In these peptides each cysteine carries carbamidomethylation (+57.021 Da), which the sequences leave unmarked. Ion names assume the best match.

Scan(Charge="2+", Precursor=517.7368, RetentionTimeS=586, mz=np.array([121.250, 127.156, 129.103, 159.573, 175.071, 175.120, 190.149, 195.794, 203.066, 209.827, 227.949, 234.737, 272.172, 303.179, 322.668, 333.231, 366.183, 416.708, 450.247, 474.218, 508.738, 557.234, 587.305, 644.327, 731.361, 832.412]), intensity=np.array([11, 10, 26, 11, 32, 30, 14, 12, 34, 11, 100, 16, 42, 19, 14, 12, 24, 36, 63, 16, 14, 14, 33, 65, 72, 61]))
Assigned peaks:
175.12 y1
303.18 y2
450.25 y3
587.31 y4
644.33 y5
322.67 y5++
731.36 y6
366.18 y6++
832.41 y7
416.71 y7++
474.22 y8++
203.07 b2
175.07 a2
508.74 parent-H2O++
Shortlist:
* SDTSGHFQR [99%]
Modified residues: none
Calculated mass: 1033.4577 Da
Observed mass: 1033.459 Da

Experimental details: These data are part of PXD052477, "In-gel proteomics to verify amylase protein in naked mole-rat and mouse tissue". Organisms in this study: Mus musculus and Heterocephalus glaber. Experimental condition: extract: in-gel tryptic digest. For digestion, trypsin was used. Run on Orbitrap Exploris 480, fragmented with HCD.